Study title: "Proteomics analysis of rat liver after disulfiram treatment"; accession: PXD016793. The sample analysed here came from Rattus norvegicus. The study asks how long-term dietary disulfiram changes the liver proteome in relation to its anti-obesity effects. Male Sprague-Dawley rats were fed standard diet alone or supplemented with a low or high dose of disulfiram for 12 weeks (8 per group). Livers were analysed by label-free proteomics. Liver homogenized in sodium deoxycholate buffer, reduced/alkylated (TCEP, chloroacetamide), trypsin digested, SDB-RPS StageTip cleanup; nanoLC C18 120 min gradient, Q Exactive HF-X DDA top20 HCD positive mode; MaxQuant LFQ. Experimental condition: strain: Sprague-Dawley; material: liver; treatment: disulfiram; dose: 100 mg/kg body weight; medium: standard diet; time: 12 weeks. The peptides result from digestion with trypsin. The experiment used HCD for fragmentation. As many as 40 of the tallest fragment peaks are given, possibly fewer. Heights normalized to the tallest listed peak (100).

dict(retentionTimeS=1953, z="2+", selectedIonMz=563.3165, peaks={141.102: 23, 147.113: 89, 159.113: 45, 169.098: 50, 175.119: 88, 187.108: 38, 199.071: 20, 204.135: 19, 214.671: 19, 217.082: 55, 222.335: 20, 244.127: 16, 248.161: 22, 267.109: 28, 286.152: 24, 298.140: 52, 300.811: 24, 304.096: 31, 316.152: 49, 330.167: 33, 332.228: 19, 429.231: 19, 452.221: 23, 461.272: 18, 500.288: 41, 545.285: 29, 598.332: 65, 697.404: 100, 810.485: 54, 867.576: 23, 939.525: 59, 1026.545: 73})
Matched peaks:
m/z 147.113: y1
m/z 332.228: y3
m/z 461.272: y4
m/z 598.332: y5
m/z 697.404: y6
m/z 810.485: y7
m/z 939.525: y8
m/z 1026.545: y9
m/z 187.108: b2
m/z 316.152: b3
m/z 429.231: b4
m/z 169.098: b2-18
m/z 298.140: b3-18
m/z 159.113: a2
m/z 199.071: SE-18 internal
m/z 217.082: SE internal
m/z 267.109: HE internal
m/z 330.167: SEI internal
Assignment: VSEIVHEGKK [almost certain, 99%]
Mods: none; Molecular formula: C49H84N14O16; Error: -0.5 ppm; Intensity explained: 68%; Cleavages seen: 8 of 9; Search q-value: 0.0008; Neutral mass: 1124.618 Da